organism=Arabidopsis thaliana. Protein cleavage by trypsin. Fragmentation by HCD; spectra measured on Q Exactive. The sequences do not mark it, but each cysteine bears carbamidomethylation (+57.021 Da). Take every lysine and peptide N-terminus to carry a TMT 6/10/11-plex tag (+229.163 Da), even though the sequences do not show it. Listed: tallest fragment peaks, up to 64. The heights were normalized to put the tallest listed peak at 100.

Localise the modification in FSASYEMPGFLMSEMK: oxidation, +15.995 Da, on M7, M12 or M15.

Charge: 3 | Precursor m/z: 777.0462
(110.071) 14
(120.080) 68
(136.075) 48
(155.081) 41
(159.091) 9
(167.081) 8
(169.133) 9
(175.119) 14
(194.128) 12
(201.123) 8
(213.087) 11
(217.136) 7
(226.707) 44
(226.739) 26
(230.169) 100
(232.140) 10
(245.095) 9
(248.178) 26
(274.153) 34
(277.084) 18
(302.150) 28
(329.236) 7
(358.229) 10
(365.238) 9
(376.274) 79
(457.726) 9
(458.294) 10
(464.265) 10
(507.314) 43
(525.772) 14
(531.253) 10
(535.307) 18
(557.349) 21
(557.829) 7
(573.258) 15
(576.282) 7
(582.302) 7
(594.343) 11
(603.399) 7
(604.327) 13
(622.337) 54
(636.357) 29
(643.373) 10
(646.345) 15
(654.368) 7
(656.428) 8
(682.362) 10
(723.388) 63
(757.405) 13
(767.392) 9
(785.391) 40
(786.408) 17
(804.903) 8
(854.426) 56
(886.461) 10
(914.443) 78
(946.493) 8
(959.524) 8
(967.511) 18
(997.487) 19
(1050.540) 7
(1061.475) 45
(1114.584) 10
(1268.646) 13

When tested against y6 at 967.511, b7 at 1061.475 and y9 at 1268.646, the placement at M7 holds and the placement at M12 does not. Placement on M7 fits y3 at 636.357, y4 at 723.388 and b7 at 1061.475; placement on M15 does not. It sits on M7: FSASYEM[Oxidation]PGFLMSEMK.

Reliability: 99%
Fragment annotation: 120.08 = Imm-F; 136.08 = Imm-Y; 155.08 = internal-PG; 230.17 = cleaved tag; 245.10 = internal-M[Oxidation]P; 277.08 = internal-EM[Oxidation]; 302.15 = internal-PGF; 376.27 = y1; 464.27 = b2; 507.31 = y2; 535.31 = b3; 594.34 = a4; 604.33 = b4-H2O; 622.34 = b4; 636.36 = y3; 723.39 = y4; 757.41 = a5; 767.39 = b5-H2O; 785.39 = b5; 786.41 = b5 M+1; 854.43 = y5; 914.44 = b6; 967.51 = y6; 997.49 = b7-CH4SO; 1061.48 = b7; 1114.58 = y7; 1268.65 = y9